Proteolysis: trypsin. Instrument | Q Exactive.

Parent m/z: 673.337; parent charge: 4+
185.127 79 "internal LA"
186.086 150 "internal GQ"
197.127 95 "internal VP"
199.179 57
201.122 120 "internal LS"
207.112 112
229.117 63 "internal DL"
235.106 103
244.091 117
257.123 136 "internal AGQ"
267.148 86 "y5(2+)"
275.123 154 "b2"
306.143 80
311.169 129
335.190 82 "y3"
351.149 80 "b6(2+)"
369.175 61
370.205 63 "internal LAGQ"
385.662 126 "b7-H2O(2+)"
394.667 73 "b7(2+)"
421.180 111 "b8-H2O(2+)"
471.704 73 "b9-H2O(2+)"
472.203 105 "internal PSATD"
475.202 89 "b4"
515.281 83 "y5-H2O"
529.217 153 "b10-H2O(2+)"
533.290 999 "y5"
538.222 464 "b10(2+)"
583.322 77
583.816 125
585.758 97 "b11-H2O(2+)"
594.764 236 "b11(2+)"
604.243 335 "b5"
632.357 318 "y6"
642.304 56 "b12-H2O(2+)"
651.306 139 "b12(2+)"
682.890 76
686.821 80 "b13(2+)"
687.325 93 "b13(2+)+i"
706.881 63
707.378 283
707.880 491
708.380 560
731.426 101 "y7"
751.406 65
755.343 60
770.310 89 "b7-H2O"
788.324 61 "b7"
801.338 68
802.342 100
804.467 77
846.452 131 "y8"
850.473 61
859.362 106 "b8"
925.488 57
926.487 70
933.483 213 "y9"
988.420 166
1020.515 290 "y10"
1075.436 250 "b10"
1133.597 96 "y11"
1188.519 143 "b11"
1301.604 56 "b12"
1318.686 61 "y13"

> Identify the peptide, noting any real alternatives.
HHAEEPSATDLLAGQLSSDVVPTSTK (0.99)

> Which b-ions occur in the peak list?
b2, b4, b5, b6, b7, b8, b10, b11, b12 and b13.

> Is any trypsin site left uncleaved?
No.

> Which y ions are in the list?
y3, y5, y6, y7, y8, y9, y10, y11 and y13.

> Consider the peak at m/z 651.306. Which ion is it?
Peak at m/z 651.306, assigned b12(2+): the first 12 residues (HHAEEPSATDLL), charge 2+.